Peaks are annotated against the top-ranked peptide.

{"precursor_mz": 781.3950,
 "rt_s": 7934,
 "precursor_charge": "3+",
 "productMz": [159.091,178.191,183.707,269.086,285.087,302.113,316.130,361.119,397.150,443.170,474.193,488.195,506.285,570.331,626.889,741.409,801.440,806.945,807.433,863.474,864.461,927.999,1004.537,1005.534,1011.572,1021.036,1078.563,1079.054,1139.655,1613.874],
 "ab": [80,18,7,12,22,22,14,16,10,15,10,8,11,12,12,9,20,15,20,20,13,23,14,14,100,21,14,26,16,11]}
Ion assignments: 159.091: immonium W, 302.113: b2, 316.130: int(WE), 361.119: int(MND), 488.195: b3, 506.285: y8++, 570.331: y9++, 626.889: y10++, 741.409: y12++, 801.440: y6, 806.945: y13++, 863.474: y14++, 927.999: y15++, 1011.572: y8, 1021.036: y16++, 1078.563: y17++, 1139.655: y9
Proposed peptide: WDWELMNDIKPIWQRPSK
Certainty: confident
Modified residues: none
Monoisotopic mass: 2341.1678 Da
Share of listed intensity explained: 68%
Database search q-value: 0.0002
Protein: Endoplasmin (HSP90B1, P14625)
Protein positions: 331-348
Protein's organism: Homo sapiens
Termini: one end was not made by the enzyme

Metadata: Sample species: Homo sapiens. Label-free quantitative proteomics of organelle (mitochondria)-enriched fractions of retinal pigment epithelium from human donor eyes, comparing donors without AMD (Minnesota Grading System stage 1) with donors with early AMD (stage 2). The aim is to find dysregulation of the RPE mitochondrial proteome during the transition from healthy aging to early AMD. Conditions of this sample: material: retinal pigment epithelium, organelle-enriched fraction; clinical group: early AMD (Minnesota Grading System stage 2). Digestion was done with trypsin. Recorded on Orbitrap Fusion Lumos.